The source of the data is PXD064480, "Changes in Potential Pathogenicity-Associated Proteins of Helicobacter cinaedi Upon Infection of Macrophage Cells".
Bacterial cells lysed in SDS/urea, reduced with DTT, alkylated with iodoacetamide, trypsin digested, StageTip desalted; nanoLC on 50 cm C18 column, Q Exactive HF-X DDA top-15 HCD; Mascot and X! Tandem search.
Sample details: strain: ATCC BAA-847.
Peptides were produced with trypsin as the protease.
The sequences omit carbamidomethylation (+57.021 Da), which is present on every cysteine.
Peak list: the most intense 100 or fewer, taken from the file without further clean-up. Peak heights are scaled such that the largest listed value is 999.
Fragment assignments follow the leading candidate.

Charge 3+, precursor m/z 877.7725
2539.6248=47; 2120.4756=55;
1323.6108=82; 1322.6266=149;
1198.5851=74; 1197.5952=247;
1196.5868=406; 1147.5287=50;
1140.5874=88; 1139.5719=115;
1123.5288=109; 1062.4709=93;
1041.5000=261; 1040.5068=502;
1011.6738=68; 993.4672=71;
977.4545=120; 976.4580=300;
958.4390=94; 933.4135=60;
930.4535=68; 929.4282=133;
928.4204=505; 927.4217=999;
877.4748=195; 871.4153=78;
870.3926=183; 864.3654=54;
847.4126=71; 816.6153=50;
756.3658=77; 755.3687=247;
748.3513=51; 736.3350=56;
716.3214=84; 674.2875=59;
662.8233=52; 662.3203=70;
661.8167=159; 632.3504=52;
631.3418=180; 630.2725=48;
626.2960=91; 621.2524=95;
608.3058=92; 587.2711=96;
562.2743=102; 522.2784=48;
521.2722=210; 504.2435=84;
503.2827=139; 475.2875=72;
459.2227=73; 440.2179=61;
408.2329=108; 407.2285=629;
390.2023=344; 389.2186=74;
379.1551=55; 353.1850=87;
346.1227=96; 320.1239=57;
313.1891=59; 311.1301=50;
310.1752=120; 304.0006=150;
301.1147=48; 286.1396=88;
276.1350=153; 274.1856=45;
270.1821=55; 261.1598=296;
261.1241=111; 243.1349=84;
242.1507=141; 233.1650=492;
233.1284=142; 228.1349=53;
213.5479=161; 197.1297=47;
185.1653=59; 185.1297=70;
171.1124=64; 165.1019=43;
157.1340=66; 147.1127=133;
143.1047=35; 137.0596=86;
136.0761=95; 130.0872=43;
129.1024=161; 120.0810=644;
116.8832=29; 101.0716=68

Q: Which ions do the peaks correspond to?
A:
101.0716,immonium Q
120.0810,immonium F
129.1024,y(1)-H2O
130.0872,y(1)-NH3
136.0761,immonium Y
147.1127,y(1)
157.1340,int(AL-CO)
171.1124,int(LG)
185.1297,int(AL)
233.1284,int(PY-CO)
233.1650,a(2)
242.1507,int(IQ)
243.1349,int(IE)
261.1241,int(PY)
261.1598,b(2)
270.1821,int(LGV)
276.1350,int(FQ)
286.1396,int(LGD)
310.1752,y(2)
313.1891,int(QAL)
320.1239,int(GDF)
346.1227,int(SEE)
389.2186,y(3)-H2O
390.2023,b(3)
407.2285,y(3)
408.2329,y(3) iso1
475.2875,a(4)
503.2827,b(4)
504.2435,y(4)-NH3
521.2722,y(4)
522.2784,y(4) iso1
608.3058,y(5)
631.3418,b(5)
632.3504,b(5) iso1
755.3687,y(6)
756.3658,y(6) iso1
847.4126,b(7)
870.3926,y(7)
927.4217,y(8)
928.4204,y(8) iso1
929.4282,y(8) iso2
958.4390,b(8)-H2O
976.4580,b(8)
977.4545,b(8) iso1
1040.5068,y(9)
1123.5288,b(9)
1139.5719,y(10)
1196.5868,y(11)
1197.5952,y(11) iso1
1322.6266,b(11)

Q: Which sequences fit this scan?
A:
* FIEIQSEEFQALGVLGDFSNPYK [very high]

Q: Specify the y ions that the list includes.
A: y1, y2, y3, y4, y5, y6, y7, y8, y9, y10 and y11.

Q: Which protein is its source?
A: Isoleucine--tRNA ligase (ileS, A0AAI8MPZ0), residues 133 to 155.